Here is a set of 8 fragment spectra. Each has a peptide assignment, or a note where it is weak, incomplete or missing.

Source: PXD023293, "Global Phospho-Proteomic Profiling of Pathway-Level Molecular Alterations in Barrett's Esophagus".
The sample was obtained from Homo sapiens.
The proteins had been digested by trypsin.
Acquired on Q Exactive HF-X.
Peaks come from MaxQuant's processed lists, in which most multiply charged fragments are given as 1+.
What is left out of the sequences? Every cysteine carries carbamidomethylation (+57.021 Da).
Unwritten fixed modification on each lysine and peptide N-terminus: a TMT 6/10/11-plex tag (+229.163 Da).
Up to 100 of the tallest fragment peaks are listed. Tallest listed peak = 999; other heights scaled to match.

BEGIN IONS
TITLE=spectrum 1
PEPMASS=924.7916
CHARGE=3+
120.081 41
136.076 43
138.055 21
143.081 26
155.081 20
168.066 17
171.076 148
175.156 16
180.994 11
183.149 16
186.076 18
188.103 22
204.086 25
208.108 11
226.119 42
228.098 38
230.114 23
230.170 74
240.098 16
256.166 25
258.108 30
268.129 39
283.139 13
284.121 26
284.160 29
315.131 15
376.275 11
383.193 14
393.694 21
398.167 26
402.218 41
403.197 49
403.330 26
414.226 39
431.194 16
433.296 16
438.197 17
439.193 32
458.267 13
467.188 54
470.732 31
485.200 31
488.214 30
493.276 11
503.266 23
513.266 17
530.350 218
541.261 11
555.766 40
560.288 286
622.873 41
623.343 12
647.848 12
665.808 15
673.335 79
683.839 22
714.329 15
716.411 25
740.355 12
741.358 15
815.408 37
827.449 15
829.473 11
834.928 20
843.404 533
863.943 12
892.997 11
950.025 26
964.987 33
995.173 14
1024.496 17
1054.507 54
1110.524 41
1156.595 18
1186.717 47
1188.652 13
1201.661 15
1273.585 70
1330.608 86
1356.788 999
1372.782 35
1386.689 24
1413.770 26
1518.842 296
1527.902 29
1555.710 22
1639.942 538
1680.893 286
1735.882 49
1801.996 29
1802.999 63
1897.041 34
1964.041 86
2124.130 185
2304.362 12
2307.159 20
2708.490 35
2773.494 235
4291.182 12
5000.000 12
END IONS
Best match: none found

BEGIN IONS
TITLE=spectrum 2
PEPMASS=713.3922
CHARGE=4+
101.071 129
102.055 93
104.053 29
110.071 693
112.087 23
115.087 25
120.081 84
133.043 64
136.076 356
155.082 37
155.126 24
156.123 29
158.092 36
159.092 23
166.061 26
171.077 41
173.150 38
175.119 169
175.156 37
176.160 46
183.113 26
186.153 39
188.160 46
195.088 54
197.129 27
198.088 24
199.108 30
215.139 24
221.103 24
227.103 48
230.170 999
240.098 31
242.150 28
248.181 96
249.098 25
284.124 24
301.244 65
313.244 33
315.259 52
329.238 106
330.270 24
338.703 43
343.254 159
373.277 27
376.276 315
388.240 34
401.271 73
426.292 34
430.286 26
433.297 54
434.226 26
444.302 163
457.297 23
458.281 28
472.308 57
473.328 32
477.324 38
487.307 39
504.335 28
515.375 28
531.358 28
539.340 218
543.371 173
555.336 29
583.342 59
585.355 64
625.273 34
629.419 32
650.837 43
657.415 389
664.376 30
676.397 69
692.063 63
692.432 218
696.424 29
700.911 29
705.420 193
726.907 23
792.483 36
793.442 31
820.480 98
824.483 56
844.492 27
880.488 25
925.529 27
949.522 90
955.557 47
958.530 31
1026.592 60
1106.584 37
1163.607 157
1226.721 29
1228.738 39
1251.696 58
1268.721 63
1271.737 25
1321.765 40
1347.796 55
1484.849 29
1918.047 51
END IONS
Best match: not identified

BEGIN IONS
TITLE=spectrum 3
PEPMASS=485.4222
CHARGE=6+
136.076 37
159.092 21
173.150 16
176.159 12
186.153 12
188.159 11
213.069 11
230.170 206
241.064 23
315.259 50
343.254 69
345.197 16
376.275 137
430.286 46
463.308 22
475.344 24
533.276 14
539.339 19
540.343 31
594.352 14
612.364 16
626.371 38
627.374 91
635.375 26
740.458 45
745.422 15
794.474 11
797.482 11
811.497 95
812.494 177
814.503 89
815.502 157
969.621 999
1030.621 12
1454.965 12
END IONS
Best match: no peptide assigned

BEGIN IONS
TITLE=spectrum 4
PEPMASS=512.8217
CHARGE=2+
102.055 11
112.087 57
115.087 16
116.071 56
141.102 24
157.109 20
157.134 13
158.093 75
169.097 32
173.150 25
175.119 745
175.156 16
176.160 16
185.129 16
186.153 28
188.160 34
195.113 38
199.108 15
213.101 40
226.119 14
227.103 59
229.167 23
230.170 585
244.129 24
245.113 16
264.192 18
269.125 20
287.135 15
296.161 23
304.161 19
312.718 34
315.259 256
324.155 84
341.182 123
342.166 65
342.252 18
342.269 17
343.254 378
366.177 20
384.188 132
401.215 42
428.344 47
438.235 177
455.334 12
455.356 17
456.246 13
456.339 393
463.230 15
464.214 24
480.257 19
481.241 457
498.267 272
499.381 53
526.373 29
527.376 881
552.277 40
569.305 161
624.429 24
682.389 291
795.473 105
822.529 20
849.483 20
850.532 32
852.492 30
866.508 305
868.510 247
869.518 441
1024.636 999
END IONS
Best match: IIAPPER
Estimated probability: 90%
Monoisotopic mass: 1023.6280 Da
Share of listed intensity explained: 75%
Annotation: precursor = 1024.64 | b3 = 527.38 | y1 = 175.12 | whole tag = 230.17 | y4-17 = 481.24 | b2 = 456.34 | b1 = 343.25 | y6 = 682.39 | y4 = 498.27 | a1 = 315.26 | y5 = 569.31 | y3-17 = 384.19 | int PPE = 324.16 | y1-17 = 158.09 | int PE = 227.10 | immonium R-17 = 112.09 | a3 = 499.38 | a2 = 428.34 | y3 = 401.22 | y5-17 = 552.28 | int PP = 195.11 | b6 = 850.53 | int AP = 169.10 | int AP-28 = 141.10 | b4 = 624.43 | y1-18 = 157.11 | a6 = 822.53 | y2 = 304.16 | y4-18 = 480.26 | int IA = 185.13 | y2-17 = 287.14 | int PE-28 = 199.11 | int IA-28 = 157.13 | immonium E = 102.06

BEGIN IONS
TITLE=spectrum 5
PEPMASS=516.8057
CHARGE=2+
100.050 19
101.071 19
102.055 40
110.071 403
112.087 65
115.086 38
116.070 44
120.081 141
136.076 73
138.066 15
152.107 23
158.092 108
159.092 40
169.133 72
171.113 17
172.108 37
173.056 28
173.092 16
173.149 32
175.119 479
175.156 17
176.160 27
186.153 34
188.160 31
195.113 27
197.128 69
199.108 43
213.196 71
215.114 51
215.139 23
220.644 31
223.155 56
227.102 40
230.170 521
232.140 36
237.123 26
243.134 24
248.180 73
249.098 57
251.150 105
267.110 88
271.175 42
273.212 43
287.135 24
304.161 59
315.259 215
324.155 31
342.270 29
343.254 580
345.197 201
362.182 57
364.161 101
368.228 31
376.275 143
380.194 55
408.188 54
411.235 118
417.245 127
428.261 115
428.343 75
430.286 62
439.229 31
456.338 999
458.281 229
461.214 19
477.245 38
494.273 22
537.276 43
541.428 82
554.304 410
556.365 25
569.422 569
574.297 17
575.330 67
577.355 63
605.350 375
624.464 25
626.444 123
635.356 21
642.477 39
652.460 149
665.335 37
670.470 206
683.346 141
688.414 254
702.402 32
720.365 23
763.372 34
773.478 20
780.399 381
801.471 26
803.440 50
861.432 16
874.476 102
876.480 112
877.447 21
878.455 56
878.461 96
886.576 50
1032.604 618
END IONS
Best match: DLFPVGR
Estimated probability: 70%
Annotation: precursor = 1032.60 | whole tag = 230.17 | y1 = 175.12 | b3 = 605.35 | y6 = 688.41 | b2 = 458.28 | b1 = 345.20 | immonium F = 120.08 | y4-17 = 411.24 | y4 = 428.26 | y1-17 = 158.09 | y5 = 575.33 | immonium R-17 = 112.09 | a3 = 577.36 | a2 = 430.29 | y2-17 = 215.11 | y2 = 232.14 | b4 = 702.40 | b5 = 801.47 | a5 = 773.48

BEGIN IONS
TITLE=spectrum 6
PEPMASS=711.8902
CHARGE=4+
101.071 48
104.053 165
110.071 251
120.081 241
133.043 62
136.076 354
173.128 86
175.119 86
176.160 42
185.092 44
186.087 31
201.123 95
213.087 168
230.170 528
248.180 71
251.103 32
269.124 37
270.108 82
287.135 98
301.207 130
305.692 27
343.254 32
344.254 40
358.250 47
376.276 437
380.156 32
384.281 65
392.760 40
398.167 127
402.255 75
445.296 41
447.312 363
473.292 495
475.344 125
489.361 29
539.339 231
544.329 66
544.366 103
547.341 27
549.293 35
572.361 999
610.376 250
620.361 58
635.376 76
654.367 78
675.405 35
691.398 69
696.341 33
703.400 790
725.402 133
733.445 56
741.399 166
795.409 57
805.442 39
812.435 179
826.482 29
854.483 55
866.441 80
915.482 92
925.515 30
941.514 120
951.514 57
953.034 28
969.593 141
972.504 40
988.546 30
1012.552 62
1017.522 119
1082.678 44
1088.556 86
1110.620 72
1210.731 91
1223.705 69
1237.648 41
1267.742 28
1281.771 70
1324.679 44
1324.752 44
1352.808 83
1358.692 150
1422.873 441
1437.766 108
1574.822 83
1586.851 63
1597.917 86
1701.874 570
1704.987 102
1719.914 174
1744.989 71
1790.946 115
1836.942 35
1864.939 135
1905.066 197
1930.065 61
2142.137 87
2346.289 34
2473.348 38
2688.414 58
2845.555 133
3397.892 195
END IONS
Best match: not identified

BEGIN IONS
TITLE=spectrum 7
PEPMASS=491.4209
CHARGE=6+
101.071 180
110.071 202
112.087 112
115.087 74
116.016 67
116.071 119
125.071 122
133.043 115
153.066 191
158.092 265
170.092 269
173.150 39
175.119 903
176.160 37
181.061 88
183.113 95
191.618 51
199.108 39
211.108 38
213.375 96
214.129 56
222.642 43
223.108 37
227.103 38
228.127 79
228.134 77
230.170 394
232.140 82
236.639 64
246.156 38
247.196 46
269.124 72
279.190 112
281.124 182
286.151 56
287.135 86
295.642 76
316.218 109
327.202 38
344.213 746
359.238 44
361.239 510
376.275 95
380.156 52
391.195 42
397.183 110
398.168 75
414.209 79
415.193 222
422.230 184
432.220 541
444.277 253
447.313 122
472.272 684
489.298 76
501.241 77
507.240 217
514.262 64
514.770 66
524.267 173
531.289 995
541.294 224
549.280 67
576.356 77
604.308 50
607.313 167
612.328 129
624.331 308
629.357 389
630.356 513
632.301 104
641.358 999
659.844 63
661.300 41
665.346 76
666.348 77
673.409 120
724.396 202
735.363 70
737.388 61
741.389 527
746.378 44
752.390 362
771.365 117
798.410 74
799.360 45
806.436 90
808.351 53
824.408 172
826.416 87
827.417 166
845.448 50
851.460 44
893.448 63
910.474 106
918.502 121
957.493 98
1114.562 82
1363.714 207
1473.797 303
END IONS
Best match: unassigned

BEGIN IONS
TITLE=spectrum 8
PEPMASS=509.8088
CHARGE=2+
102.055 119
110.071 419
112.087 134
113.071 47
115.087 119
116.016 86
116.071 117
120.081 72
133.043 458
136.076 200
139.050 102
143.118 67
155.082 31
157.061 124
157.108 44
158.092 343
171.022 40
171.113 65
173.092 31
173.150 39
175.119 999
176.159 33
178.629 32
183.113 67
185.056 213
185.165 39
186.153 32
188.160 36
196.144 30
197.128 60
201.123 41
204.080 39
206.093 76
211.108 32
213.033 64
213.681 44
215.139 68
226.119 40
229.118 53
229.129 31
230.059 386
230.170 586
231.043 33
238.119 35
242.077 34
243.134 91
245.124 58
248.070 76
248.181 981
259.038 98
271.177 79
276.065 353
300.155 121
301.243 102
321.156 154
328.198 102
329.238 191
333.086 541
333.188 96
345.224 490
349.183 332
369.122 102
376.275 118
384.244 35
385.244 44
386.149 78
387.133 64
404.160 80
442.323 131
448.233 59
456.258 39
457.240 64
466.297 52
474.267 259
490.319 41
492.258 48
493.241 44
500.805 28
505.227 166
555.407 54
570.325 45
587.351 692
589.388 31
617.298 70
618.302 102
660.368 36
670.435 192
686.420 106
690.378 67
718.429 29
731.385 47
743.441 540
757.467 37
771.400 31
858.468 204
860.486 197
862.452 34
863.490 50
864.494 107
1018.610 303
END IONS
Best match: VIIDSSR
Estimated probability: 60%
Annotation: y1 = 175.12 | whole tag = 230.17 | y1-17 = 158.09 | y3 = 349.18 | precursor = 1018.61 | b4 = 670.44 | b1 = 329.24 | immonium R-17 = 112.09 | b2 = 442.32 | a1 = 301.24 | y6 = 690.38 | y2-17 = 245.12 | b3 = 555.41 | y1-18 = 157.11 | b5 = 757.47 | precursor-18^2+ = 500.81